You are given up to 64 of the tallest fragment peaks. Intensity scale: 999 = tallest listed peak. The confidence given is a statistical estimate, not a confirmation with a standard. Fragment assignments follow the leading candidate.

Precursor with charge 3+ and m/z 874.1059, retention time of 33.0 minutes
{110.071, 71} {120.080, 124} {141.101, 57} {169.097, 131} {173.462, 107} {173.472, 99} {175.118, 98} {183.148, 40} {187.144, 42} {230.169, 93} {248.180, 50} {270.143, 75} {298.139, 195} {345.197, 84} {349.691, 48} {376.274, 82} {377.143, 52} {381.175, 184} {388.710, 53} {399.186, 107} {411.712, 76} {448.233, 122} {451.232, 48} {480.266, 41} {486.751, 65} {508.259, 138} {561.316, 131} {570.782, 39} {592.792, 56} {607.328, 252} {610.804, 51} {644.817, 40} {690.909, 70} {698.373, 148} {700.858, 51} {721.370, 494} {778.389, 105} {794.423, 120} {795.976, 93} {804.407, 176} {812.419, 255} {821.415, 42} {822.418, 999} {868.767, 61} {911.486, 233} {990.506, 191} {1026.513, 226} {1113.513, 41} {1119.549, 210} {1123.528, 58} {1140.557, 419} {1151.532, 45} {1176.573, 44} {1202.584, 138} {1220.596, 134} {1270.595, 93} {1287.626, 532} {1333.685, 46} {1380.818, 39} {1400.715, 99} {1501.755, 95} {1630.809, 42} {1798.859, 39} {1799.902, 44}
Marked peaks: 175.12: y1 +R, 448.23: y3 +C(+57.02)L, 561.32: y4 +L, 698.37: y5 +H, 349.69: y5++, 812.42: y6 +N, 911.49: y7 +V, 1026.51: y8 +D, 1140.56: y9 +N, 570.78: y9++, 1287.63: y10 +F, 1400.72: y11 +L, 700.86: y11++, 1501.76: y12 +T, 1630.81: y13 +E, 345.20: b1 +(+229.16)-D, 508.26: b2 +Y, 607.33: b3 +V, 721.37: b4 +N, 822.42: b5 +T, 990.51: b7 +PA, 1119.55: b8 +E, 1220.60: b9 +T, 1333.69: b10 +L, 1123.53: y9-NH3, 1270.60: y10-NH3, 804.41: b5-H2O, 1202.58: b9-H2O, 480.27: a2, 794.42: a5, 141.10: internal PA-CO, 169.10: internal PA, 270.14: internal TPA, 298.14: internal PAE, 377.14: internal FND, 399.19: internal TPAE, 110.07: imm. H, 120.08: imm. F, 230.17: cleaved tag
Candidate: (+229.16)-DYVNTPAETLFNDVNHLC(+57.02)LR (prob. 99%)
PTMs: a TMT 6/10/11-plex tag on the N-terminus and carbamidomethylation on C18 | Precursor error: +0.2 ppm | Share of listed intensity explained: 80% | Neutral mass: 2619.296 Da

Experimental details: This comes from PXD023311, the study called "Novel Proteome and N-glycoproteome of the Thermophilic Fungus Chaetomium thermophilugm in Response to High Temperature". This one is from Thermochaetoides thermophila. Conditions of this sample: strain: CGMCC 3.17990; material: mycelium; medium: CCM medium; time: 3 days growth; temperature: 30, 50 and 55 °C mixed in one TMT set; fraction: 3. The peptides come from proteins digested with trypsin. Note that the data were acquired on Q Exactive Plus with HCD fragmentation.